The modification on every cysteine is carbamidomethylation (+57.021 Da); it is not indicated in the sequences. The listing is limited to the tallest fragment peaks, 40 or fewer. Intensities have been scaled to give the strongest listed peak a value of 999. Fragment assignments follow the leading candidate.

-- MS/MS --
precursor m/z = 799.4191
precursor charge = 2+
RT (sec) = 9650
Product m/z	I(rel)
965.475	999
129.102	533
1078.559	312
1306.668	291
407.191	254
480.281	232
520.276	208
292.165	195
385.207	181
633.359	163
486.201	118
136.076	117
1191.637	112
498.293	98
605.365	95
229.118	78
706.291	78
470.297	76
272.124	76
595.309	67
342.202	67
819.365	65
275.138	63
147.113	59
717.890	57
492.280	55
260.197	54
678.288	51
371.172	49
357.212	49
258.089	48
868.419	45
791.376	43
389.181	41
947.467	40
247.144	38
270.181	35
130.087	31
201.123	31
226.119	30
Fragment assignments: 147.113 y1 +K; 260.197 y2 +L; 480.281 y4 +GY; 595.309 y5 +D; 868.419 y7 +CL; 965.475 y8 +P; 1078.559 y9 +L; 1191.637 y10 +I; 1306.668 y11 +D; 717.890 y12++ +K; 292.165 b2 +YK; 407.191 b3 +D; 520.276 b4 +I; 633.359 b5 +L; 129.102 y1-H2O; 130.087 y1-NH3; 947.467 y8-H2O; 275.138 b2-NH3; 389.181 b3-H2O; 492.280 a4; 605.365 a5; 201.123 int. DI-CO; 229.118 int. DI; 258.089 int. PC; 342.202 int. DIL; 357.212 int. KDI; 371.172 int. LPC; 470.297 int. KDIL; 486.201 int. PCLD; 136.076 imm. Y
ID: YKDILPCLDGYLK
Confidence in the match: 0.99
Close rivals: n/a
Calculated monoisotopic mass: 1596.8222 Da | Mass error: +0.9 ppm | Backbone bonds with an ion: 10 of 12 | From protein: DNA-dependent protein kinase catalytic subunit (PRKDC, P78527) | Position in protein: 789-801 | Measured neutral mass: 1596.824 Da | Order not shown by the fragments: C7-L8, G10-Y11

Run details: The sample material stems from Homo sapiens. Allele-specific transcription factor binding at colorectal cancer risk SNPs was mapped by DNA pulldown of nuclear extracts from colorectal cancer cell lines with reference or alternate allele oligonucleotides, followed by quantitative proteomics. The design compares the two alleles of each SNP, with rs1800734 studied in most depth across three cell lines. Precursors were fragmented using HCD.